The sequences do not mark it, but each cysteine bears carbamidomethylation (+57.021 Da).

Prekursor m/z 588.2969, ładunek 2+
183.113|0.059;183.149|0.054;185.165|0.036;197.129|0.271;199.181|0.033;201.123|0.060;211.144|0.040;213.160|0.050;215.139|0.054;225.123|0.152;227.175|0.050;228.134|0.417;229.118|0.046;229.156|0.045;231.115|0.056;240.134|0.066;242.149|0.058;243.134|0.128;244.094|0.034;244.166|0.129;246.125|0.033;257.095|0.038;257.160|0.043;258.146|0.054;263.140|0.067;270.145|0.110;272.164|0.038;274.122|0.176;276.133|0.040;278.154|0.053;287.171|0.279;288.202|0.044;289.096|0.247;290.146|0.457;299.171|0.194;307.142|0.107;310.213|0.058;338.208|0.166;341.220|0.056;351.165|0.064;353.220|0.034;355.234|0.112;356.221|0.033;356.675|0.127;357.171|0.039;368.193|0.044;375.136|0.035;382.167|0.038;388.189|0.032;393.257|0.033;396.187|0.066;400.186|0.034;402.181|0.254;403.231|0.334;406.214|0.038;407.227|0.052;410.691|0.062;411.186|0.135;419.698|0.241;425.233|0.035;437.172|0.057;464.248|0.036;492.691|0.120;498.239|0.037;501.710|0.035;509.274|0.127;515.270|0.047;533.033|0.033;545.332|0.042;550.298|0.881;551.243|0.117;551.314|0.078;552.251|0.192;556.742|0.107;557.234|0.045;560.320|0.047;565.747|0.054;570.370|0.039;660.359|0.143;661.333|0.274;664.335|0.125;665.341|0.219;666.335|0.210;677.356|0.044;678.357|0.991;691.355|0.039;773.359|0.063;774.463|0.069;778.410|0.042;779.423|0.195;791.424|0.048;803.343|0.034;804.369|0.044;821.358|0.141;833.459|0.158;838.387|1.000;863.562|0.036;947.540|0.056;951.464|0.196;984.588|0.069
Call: [Gln->pyro-Glu]-QILCQFIDR
Reliability: very high
Close rivals: none in contention
Precursor error: -1.0 ppm; Backbone bonds with an ion: 6 of 8
Assigned peaks:
290.15,y2
403.23,y3
550.30,y4
678.36,y5
838.39,y6
419.70,y6++
951.46,y7
225.12,b2
338.21,b3
498.24,b4
773.36,b6
661.33,y5-NH3
821.36,y6-NH3
410.69,y6-H2O++
411.19,y6-NH3++
197.13,a2
310.21,a3
199.18,internal IL-CO
201.12,internal ID-CO
227.18,internal IL
229.12,internal ID
246.13,internal LC-CO
274.12,internal LC
276.13,internal QF
289.10,internal CQ
402.18,internal LCQ

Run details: Taxonomy: Homo sapiens. Conditions of this sample: run type: fraction series; material: cell lysate tryptic digest; method: 2D SCX-RP UHPLC-MS/MS, long gradients; fraction: SCX flow-through. Digestion protease: trypsin. Fragmentation = HCD.